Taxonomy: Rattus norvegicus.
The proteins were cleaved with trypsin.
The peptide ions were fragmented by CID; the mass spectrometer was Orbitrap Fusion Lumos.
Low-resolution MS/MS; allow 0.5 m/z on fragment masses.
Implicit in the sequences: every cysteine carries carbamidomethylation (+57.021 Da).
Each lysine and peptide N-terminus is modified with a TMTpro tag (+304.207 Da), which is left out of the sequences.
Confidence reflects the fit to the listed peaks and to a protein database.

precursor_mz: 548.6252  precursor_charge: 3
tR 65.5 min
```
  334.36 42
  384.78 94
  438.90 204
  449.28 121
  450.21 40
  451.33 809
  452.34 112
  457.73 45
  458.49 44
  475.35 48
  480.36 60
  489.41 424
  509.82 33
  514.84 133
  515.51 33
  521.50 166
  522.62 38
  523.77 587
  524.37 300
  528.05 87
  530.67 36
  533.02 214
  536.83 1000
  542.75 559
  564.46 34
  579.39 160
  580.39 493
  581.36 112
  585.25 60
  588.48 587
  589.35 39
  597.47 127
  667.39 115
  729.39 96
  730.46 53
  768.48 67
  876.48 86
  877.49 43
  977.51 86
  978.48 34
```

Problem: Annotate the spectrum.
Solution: y1 +K (451.33) | y2 +E (580.39) | y3 +S (667.39) | y3++ (334.36) | y4 +T (768.48) | y4++ (384.78) | b4 (729.39) | b5 +M[Oxidation] (876.48) | b5++ (438.90) | b6 +T (977.51) | b6++ (489.41) | b7++ +S (533.02) | b8++ +E (597.47) | y5-H2O++ (449.28) | b6-H2O++ (480.36) | b7-H2O++ (523.77) | b8-H2O++ or y8++ (588.48) | prec-H2O+++ (542.75) | y1 isotope (452.34) | y2 isotope (581.36) | b4 isotope (730.46) | b5 isotope (877.49) | b6 isotope (978.48)

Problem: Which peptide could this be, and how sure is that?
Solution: YGGFM[Oxidation]TSEK
Match probability: 0.99

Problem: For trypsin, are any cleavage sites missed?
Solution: Missed cleavages: none.

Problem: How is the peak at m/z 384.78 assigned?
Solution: mz=384.78; ion=y4++; description=the last 4 residues (TSEK), charge 2+

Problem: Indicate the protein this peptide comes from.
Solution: Pro-opiomelanocortin (Pomc, P01194), residues 205 to 213.

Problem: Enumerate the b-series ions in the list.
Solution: b4, b5, b6, b7 and b8.